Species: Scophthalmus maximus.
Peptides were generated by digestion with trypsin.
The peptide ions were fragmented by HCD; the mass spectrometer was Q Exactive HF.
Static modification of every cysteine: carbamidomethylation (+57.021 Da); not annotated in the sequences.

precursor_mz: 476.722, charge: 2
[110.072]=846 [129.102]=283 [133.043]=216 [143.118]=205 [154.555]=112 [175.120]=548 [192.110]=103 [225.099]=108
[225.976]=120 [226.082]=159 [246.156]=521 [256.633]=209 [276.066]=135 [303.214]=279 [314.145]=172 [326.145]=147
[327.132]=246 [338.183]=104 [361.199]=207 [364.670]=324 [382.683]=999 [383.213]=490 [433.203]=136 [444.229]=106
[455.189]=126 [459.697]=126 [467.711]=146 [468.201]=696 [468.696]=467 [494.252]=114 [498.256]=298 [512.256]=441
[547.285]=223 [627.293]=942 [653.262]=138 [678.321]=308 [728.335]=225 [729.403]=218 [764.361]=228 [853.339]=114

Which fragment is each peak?
y1 (175.120), y2 (361.199), y3 (498.256), y4 (627.293), y5 (764.361), y5 2+ (382.683), y6 2+ (433.203), b3 (326.145), b4 (455.189), precursor-H2O 2+ (467.711), precursor-NH3 2+ (468.201), imm. H (110.072)

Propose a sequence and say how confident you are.
- STHEHWR: very strong, 99%